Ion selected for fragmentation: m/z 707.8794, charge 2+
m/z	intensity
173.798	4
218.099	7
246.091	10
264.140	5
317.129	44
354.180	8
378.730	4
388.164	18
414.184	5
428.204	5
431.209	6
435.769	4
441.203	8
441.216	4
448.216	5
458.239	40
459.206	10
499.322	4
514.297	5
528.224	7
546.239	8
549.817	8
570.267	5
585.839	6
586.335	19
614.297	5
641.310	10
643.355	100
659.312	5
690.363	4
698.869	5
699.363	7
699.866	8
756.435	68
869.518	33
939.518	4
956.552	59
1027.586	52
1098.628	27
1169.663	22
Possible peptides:
1. C[Propionamide]AAAASILGKPADR	firm, 99%
Modified residues: propionamide on C1; Chemical formula: C59H103N19O19S; Cleavages seen: 9 of 13; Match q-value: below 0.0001; Neutral mass: 1413.744 Da
Matched peaks:
643.36 → y6
756.44 → y7
956.55 → y9
1027.59 → y10
317.13 → b3
458.24 → y4
869.52 → y8
1098.63 → y11
1169.66 → y12
586.34 → y5
388.16 → b4
459.21 → b5
641.31 → b7-H2O
246.09 → b2
699.87 → precursor-NH3++ isotope
549.82 → y11++
441.20 → y4-NH3
546.24 → b6
218.10 → a2
699.36 → precursor-NH3++
528.22 → b6-H2O
431.21 → a5
514.30 → y10++
698.87 → precursor-H2O++
659.31 → b7
939.52 → b10-H2O

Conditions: The sample was taken from Homo sapiens. Experimental condition: material: cerebral cortex; clinical group: Alzheimer disease; extract: sarkosyl-insoluble fraction. Proteolysis was carried out with trypsin. MS instrument: timsTOF Pro.